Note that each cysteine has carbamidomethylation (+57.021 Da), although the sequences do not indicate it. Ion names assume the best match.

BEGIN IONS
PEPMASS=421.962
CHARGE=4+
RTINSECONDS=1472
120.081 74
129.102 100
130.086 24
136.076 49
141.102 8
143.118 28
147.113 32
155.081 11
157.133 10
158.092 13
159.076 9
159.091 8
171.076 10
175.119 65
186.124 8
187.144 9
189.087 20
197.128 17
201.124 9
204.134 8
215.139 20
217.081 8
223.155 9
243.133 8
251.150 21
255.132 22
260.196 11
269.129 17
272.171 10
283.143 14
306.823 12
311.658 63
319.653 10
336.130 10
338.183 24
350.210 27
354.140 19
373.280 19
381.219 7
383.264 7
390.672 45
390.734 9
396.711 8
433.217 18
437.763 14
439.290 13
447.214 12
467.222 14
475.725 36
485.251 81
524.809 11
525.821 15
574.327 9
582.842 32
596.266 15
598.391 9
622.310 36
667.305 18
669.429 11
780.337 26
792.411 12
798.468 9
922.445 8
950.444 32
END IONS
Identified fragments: imm(F) at 120.081; imm(Y) at 136.076; y1-NH3 at 158.092; y1 at 175.119; IH-CO internal at 223.155; IH internal at 251.150; b4^2 at 269.129; y4^2 at 311.658; y2 at 338.183; b7^2 at 390.672; y6^2 at 396.711; b8^2 at 447.214; b9^2 at 475.725; y3 at 485.251; y4 at 622.310; b7 at 780.337; y6 at 792.411; a9 at 922.445; b9 at 950.444
What it could be:
#1 HRNEEGGLGIHFYR	high, 99%
Formula: C74H109N25O21 | Theoretical neutral mass: 1683.8230 Da | Protein: Uncharacterized protein (PTTT1_LOCUS12771, A0A8J9THN2) | Position in protein: 216-229 | Species: Phaeodactylum tricornutum | Neutral mass: 1683.819 Da

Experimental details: The material is from Phaeodactylum tricornutum. Experimental condition: material: cells. The digestion used trypsin. Instrument used: Q Exactive Plus.